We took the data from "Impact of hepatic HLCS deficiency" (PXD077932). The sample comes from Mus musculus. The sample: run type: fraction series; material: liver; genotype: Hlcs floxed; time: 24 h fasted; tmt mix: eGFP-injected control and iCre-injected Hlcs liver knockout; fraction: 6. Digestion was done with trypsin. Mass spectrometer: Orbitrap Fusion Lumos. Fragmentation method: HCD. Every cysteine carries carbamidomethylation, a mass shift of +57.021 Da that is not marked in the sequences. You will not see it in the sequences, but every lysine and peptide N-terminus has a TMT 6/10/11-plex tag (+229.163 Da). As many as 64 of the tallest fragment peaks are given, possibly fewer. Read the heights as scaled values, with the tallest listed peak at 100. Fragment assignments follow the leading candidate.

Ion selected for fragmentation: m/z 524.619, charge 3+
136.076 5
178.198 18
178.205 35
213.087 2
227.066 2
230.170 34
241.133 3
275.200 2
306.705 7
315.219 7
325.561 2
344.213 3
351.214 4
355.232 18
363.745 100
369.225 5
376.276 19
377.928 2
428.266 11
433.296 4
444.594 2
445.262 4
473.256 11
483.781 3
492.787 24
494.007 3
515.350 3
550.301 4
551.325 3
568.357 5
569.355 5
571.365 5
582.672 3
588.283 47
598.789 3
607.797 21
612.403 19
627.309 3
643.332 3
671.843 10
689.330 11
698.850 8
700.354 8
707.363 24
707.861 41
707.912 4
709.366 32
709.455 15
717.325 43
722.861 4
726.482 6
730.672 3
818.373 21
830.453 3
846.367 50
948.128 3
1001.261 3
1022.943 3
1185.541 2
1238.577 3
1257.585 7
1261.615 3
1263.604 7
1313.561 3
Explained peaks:
mz,ion
376.276,y(1)
315.219,y(3)^2
726.482,y(4)
363.745,y(4)^2
428.266,y(5)^2
492.787,y(6)^2
550.301,y(7)^2
643.332,y(9)^2
344.213,b(2)
473.256,b(3)
588.283,b(4)
717.325,b(5)
846.367,b(6)
598.789,b(9)^2
515.350,y(2)-17
612.403,y(3)-17
306.705,y(3)-17^2
709.455,y(4)-17
355.232,y(4)-17^2
483.781,y(6)-18^2
445.262,a(3)
689.330,a(5)
818.373,a(6)
351.214,internal-PPR
230.170,whole tag
Ranked matches:
- GGEDEEPPRK (confidence 99%)
Modified residues: only the fixed ones | Chemical formula: C61[13C]8H112N16[15N]2O23 | Bonds covered: 8 of 9 | Source protein: Pseudouridylate synthase 1 homolog (Pus1, Q9WU56) | Position in protein: 67-76 | Taxon: Mus musculus | Measured neutral mass: 1570.835 Da